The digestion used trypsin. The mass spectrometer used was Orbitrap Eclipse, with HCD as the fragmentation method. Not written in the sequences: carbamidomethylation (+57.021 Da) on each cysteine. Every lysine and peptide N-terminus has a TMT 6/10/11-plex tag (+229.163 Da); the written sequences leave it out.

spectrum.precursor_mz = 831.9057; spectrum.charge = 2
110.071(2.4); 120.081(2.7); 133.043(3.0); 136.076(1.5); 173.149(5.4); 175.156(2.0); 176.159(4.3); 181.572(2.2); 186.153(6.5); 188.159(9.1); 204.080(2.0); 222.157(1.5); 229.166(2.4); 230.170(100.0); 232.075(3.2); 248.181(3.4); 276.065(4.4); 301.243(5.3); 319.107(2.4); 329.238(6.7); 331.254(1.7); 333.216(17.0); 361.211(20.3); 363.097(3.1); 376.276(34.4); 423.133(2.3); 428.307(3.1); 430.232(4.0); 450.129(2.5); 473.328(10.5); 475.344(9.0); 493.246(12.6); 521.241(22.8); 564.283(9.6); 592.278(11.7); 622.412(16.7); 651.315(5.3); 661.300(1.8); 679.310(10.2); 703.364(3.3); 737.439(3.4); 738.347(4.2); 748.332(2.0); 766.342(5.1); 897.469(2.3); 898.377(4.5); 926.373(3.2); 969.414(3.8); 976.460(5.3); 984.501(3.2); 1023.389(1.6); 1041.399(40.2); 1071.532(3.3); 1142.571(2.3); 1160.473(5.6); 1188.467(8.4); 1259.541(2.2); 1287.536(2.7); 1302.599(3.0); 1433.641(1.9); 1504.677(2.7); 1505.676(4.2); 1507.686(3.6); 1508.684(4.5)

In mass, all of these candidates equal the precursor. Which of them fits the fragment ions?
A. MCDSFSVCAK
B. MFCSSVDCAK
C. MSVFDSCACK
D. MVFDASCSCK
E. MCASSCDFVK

E = MCASSCDFVK. In terms of matched b and y ions, the counts are 6 for A, 4 for B, 5 for C, 4 for D and 18 for E.

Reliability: high
Fragment matches:
mz,ion
120.081,immonium F
133.043,immonium C(cam)
204.080,int CA-CO
230.170,tag ion
232.075,int CA
276.065,int CD
319.107,int CAS
333.216,a1
361.211,b1
363.097,int SCD
376.276,y1
423.133,int CDF
450.129,int SSCD
475.344,y2
493.246,a2
521.241,b2
564.283,a3
592.278,b3
622.412,y3
651.315,a4
661.300,b4-H2O
679.310,b4
737.439,y4
738.347,a5
748.332,b5-H2O
766.342,b5
897.469,y5
898.377,a6
926.373,b6
984.501,y6
1023.389,b7-H2O
1041.399,b7
1071.532,y7
1142.571,y8
1160.473,a8
1188.467,b8
1259.541,a9
1287.536,b9
1302.599,y9